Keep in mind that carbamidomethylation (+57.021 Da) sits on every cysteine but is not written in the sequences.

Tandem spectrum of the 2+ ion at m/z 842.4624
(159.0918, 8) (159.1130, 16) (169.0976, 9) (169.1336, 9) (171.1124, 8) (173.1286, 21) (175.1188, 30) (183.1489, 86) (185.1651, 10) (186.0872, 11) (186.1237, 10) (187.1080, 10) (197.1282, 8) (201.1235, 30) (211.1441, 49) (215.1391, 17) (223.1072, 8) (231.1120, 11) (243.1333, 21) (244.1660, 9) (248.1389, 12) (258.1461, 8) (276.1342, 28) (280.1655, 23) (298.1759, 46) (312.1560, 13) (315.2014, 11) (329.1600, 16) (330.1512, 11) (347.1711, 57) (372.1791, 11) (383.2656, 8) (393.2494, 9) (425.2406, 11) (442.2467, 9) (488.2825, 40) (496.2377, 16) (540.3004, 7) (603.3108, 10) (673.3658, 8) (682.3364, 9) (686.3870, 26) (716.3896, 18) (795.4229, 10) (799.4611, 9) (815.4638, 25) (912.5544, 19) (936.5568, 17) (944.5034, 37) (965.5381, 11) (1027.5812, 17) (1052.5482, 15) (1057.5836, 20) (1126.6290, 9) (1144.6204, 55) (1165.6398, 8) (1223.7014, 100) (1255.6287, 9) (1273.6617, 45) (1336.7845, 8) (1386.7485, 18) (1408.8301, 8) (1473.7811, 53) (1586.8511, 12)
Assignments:
a2 183.1489
y10 1144.6204
y13 1473.7811
b2 211.1441
b3 298.1759
y11 1273.6617
y4 488.2825
y8 944.5034
y1 175.1188
LS internal 201.1235
y7 815.4638
b3-H2O 280.1655
LE internal 243.1333
LS-CO internal 173.1286
y9 1057.5836
y12 1386.7485
y6 716.3896
LE-CO internal 215.1391
y14 1586.8511
y5 603.3108
b4-H2O 393.2494
b5 540.3004
Best hit: PLSLESLEVLDAIER
P(correct): 99%
Elemental formula: C74H126N18O26 | Intensity explained: 52% | Backbone bonds with an ion: 12 of 14 | Neutral mass: 1682.910 Da | Peptide ends: one end was not made by the enzyme | Residues the ladder does not order: A12-E14

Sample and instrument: Species of origin: Cupriavidus metallidurans CH34. Conditions of this sample: medium: Tris-buffered mineral salt medium with sodium gluconate. Proteolytic enzyme: trypsin. Instrument: Orbitrap Exploris 480; fragmentation: HCD.